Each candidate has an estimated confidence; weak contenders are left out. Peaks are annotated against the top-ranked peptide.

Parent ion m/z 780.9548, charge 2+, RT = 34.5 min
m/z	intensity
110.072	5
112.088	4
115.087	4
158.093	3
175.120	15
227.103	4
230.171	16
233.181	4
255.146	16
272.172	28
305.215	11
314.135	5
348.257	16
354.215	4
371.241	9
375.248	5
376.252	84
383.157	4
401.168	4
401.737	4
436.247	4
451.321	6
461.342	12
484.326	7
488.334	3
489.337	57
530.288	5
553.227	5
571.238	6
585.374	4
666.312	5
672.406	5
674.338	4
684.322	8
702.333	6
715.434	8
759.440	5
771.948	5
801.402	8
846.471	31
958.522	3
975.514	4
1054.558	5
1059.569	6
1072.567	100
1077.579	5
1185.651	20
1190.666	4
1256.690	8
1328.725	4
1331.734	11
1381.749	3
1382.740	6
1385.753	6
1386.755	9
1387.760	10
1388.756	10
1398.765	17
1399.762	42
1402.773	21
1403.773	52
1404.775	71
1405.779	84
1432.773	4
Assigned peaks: 175.120 (y1), 272.172 (y2), 371.241 (y3), 484.326 (y4), 585.374 (y5), 672.406 (y6), 759.440 (y7), 846.471 (y8), 975.514 (y9), 1072.567 (y10), 1185.651 (y11), 376.252 (b1), 489.337 (b2), 715.434 (b4), 1077.579 (b8), 1190.666 (b9), 158.093 (y1-17), 255.146 (y2-17), 354.215 (y3-17), 1054.558 (y10-18), 958.522 (b7-18), 1059.569 (b8-18), 348.257 (a1), 461.342 (a2), 771.948 (parent-18^2), 227.103 (int. PE), 314.135 (int. PES), 401.168 (int. PESS), 112.088 (immonium R-17), 305.215 (whole tag)
Proposed sequence: (tmtpro)-AIPESSSTLVPR
Chance of being right: 99%
Other possibilities: none in contention
PTMs: a TMTpro tag on the N-terminus
Molecular formula: C62[13C]7H118N16[15N]2O22
Theoretical neutral mass: 1559.8844 Da
Precursor mass error: +6.8 ppm
Matched intensity: 51%
From protein: Adenine nucleotide translocase lysine N-methyltransferase (Antkmt, Q501J2)
Location: 215-226
Stretches of unproven order: none

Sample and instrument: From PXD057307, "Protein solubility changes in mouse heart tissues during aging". The sample analysed here came from Mus musculus. Recorded for this sample: material: heart tissue; fraction: 31. Protein cleavage by trypsin. Precursors were fragmented using HCD; instrument: Q Exactive HF.